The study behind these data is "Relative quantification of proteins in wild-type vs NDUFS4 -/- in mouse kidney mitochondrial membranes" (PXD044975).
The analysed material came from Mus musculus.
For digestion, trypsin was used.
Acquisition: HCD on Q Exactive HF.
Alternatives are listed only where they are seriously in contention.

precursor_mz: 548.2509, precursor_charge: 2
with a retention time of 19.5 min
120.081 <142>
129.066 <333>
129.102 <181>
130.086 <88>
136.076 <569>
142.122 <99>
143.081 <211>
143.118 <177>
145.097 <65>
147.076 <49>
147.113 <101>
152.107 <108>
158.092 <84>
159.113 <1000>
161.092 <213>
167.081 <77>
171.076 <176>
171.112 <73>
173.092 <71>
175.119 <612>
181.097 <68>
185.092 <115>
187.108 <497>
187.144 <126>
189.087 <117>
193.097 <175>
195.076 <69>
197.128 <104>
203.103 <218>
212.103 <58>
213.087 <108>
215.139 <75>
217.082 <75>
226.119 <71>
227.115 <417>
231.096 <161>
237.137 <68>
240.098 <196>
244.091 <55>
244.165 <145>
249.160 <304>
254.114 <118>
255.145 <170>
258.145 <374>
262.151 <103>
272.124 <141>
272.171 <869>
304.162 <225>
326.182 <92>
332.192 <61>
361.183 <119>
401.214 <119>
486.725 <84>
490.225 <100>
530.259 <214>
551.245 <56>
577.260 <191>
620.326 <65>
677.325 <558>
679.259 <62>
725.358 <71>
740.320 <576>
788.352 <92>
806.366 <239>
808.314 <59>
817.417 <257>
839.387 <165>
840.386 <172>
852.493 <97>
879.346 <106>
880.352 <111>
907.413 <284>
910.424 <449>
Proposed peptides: {"STTEFEEPR": 0.99}
Chemical formula: C46H70N12O19
Calculated monoisotopic mass: 1094.4880 Da
Source protein: Alpha-2-macroglobulin receptor-associated protein (Lrpap1, P55302)
Protein positions: 251-259
Taxon: Mus musculus
Neutral mass: 1094.487 Da
Fragment ions: 120.081 (immonium F); 158.092 (y1-NH3); 161.092 (a2); 171.076 (b2-H2O); 175.119 (y1); 189.087 (b2); 255.145 (y2-NH3); 272.124 (b3-H2O); 272.171 (y2); 401.214 (y3); 530.259 (y4); 677.325 (y5); 788.352 (y6-H2O); 806.366 (y6); 907.413 (y7)